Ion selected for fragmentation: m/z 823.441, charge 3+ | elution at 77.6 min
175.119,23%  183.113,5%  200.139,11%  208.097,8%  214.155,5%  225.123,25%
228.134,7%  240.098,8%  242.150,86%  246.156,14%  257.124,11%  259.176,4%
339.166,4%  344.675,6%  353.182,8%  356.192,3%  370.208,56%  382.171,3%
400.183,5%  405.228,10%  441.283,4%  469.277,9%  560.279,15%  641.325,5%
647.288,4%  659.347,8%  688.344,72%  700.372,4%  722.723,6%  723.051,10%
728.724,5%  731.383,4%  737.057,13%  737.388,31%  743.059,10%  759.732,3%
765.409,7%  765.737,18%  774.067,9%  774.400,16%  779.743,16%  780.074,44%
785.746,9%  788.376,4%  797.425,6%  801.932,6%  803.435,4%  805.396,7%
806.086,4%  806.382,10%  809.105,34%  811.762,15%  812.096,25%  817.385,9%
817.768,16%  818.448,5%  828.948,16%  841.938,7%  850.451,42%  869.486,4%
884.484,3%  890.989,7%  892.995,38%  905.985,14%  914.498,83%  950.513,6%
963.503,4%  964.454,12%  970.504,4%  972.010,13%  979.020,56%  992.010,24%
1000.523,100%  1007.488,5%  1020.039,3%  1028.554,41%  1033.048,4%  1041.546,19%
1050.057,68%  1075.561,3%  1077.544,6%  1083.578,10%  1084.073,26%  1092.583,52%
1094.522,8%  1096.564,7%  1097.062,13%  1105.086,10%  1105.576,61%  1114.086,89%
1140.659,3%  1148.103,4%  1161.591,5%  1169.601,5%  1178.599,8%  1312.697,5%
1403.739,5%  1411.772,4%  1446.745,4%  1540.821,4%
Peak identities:
175.119 → y1 +R
405.228 → y3 +MV
688.344 → y6 +PGE
344.675 → y6++
817.385 → y7 +E
964.454 → y8 +F
1077.544 → y9 +L
1446.745 → y12 +PK(carb)T
801.932 → y13++ +R
850.451 → y14++ +P
914.498 → y15++ +K
972.010 → y16++ +D
1000.523 → y17++ +G
1050.057 → y18++ +V
700.372 → y18+++
1114.086 → y19++ +Q
743.059 → y19+++
785.746 → y20+++ +Q
242.150 → b2 +LQ
370.208 → b3 +Q
469.277 → b4 +V
641.325 → b6 +GD
890.989 → b15++
841.938 → y14-NH3++
905.985 → y15-NH3++
963.503 → y16-NH3++
992.010 → y17-NH3++
1041.546 → y18-NH3++
1105.086 → y19-H2O++
1105.576 → y19-NH3++
1169.601 → y20-NH3++
225.123 → b2-NH3
353.182 → b3-NH3
214.155 → a2
441.283 → a4
817.768 → precursor-NH3+++
200.139 → QV-CO internal
228.134 → QV internal
257.124 → QQ internal
356.192 → QQV internal
400.183 → QVGD internal
Potential peptides:
  LQQVGDKPRPK(carb)TLFEPGEMVR, 60%
  LQQVGDK(carb)PRPKTLFEPGEMVR, 30%
  other, 10%
The doubt is over which residue is modified.
Observed mass: 2467.301 Da

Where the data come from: Proteins were proteolysed with trypsin. Which instrument and fragmentation? Q Exactive HF and HCD.